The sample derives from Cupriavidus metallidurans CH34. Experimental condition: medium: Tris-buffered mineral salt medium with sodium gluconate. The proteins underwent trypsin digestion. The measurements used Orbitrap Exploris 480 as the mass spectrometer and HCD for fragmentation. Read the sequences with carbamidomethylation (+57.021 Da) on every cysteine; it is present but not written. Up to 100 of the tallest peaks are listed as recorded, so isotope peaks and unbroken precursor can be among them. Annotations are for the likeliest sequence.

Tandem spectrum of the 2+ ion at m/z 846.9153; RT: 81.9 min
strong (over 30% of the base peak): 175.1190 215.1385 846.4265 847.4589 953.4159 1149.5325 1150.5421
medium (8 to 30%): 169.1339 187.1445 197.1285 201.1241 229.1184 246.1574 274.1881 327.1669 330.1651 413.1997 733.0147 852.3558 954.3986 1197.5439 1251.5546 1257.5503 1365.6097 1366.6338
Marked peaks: 175.12 is y1 +R; 246.16 is y2 +A; 852.36 is y7; 953.42 is y8 +T; 1149.53 is y10 +PV; 1365.61 is y12 +DT; 215.14 is b2 +IT; 197.13 is b2-H2O; 187.14 is a2; 201.12 is VT internal; 229.12 is LD internal; 330.17 is TLD internal; 413.20 is DTPV internal; 1150.54 is y10 M+1
Plausible peptides:
1. ITLDTPVTCYGPEAR: 99%
Molecular formula: C73H117N19O25S
Calculated mass: 1691.8189 Da
Error: -1.7 ppm
Explained intensity: 56%
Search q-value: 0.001
Protein: Probable succinyl-diaminopimelate desuccinylase (dapE, Q1LMY3)
Protein positions: 395-409
Species: Cupriavidus metallidurans